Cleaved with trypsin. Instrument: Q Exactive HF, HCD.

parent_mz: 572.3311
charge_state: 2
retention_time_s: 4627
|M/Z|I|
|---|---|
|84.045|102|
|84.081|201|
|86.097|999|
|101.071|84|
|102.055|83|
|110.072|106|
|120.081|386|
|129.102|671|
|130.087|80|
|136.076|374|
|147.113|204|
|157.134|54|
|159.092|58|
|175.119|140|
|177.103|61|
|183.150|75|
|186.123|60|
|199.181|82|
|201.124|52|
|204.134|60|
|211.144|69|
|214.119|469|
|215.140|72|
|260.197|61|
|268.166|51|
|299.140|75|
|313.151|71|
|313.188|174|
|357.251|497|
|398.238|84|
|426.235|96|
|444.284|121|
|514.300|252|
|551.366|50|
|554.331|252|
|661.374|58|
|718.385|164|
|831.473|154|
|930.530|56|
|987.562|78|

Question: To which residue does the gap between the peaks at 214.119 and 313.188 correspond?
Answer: Taking the difference yields 99.069, in agreement with valine (V), residue mass 99.068.

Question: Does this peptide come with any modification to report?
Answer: The answer is yes: carbamidomethylation on the N-terminus.

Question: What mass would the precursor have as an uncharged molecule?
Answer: By the relation M = (m/z − 1.00728) × 2, M is 1142.648 Da.

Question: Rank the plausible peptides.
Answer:
  [Carbamidomethyl]-VGVIGFPNVGK (confidence 85%)
  another sequence or form (confidence 15%)

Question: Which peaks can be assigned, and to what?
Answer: imm K-NH3 = 84.08 | imm L/I = 86.10 | imm F = 120.08 | a1+ = 129.10 | y1-NH3+ = 130.09 | y1+ = 147.11 | a2+ = 186.12 | y2+ = 204.13 | b2+ = 214.12 | b3+ = 313.19 | y5+ = 514.30 | y6+ = 661.37 | y7+ = 718.39 | y8+ = 831.47 | y10+ = 987.56

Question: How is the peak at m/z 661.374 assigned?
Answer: The peak at m/z 661.374 is y6+: the last 6 residues (FPNVGK), charge 1+.

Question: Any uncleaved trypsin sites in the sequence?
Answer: Zero missed sites.

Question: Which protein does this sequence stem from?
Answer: Guanine nucleotide-binding protein-like 3 (GNL3, Q9BVP2), residues 257 to 267.